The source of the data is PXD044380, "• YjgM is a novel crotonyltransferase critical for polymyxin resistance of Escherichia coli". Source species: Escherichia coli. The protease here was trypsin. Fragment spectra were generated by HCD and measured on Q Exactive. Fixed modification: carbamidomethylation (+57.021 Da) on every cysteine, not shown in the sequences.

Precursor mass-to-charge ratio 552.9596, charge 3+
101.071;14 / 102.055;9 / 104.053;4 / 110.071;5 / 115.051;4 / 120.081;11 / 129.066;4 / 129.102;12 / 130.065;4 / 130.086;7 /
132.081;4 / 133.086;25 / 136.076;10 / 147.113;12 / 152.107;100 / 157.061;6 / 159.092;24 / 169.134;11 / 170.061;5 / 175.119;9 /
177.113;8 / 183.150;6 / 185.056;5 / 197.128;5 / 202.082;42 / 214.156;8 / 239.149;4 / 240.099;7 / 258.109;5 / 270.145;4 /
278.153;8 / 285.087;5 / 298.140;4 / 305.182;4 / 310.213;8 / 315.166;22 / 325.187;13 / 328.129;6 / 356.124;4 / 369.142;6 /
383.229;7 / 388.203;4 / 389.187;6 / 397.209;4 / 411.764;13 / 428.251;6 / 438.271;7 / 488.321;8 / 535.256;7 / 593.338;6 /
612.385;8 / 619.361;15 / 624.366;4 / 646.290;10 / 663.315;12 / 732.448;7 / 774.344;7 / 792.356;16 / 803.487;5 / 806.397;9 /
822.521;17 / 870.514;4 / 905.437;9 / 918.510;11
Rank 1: SNIIK[+68.0262]QLEQEQMK
Confidence in the match: 99%
Mods: crotonylation on K5
Formula: C71H121N19O24S
Monoisotopic mass: 1655.8553 Da
Precursor mass error: +1.0 ppm
Share of listed intensity explained: 34%
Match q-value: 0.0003
Residues whose order the peaks leave open: S1-N2, E10-Q11
Peak identities: y(1) at 147.11, y(2) at 278.15, y(4) at 535.26, y(5) at 663.32, y(6) at 792.36, y(7) at 905.44, b(2) at 202.08, b(3) at 315.17, b(4) at 428.25, b(5) at 624.37, y(1)-H2O at 129.10, y(1)-NH3 at 130.09, y(3)-H2O at 388.20, y(3)-NH3 at 389.19, y(5)-NH3 at 646.29, y(6)-H2O at 774.34, b(2)-NH3 at 185.06, b(3)-NH3 at 298.14, int IK[+68.0262]Q at 438.27, Q immonium at 101.07, E immonium at 102.06, M immonium at 104.05